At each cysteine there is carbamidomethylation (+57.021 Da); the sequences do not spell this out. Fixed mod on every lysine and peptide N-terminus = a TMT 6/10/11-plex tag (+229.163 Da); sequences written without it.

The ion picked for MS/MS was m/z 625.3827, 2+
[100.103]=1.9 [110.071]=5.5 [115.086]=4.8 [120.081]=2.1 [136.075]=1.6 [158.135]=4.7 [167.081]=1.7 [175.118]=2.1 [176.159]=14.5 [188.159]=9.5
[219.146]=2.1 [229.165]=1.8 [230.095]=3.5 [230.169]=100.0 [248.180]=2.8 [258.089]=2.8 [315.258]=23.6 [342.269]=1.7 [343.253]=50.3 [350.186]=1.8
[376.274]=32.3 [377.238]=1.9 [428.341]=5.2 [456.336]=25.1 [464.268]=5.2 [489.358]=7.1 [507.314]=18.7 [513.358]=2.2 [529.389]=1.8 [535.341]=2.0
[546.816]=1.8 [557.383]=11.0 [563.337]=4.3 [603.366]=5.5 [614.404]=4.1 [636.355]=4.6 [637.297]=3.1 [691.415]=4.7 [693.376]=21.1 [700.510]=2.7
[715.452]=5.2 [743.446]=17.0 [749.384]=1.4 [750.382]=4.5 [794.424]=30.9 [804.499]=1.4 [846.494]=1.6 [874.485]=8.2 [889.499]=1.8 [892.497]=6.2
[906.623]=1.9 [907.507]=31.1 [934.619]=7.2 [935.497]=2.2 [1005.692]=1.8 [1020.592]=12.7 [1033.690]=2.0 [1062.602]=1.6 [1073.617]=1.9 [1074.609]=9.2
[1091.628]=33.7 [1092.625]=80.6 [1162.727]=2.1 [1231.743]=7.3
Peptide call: LLTGEMK 0.99
Chemical formula: C50[13C]8H102N10[15N]2O15S
Precursor error: -0.7 ppm
Cleavages seen: 6 of 6
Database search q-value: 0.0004
Protein match: Phospholipid-transporting ATPase (NEMVEDRAFT_v1g10129, A7SJW8)
Protein positions: 672-678
Stretches of unproven order: none
Ion assignments: [(376.27, "y1"), (507.31, "y2"), (636.36, "y3"), (693.38, "y4"), (794.42, "y5"), (907.51, "y6"), (343.25, "b1"), (456.34, "b2"), (557.38, "b3"), (614.40, "b4"), (743.45, "b5"), (874.49, "b6"), (889.50, "y6-H2O"), (315.26, "a1"), (428.34, "a2"), (529.39, "a3"), (715.45, "a5"), (846.49, "a6"), (230.17, "tag ion")]

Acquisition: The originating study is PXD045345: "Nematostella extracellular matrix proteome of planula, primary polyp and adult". Source organism: Nematostella vectensis. The sample was digested using trypsin. Spectra were acquired on Q Exactive.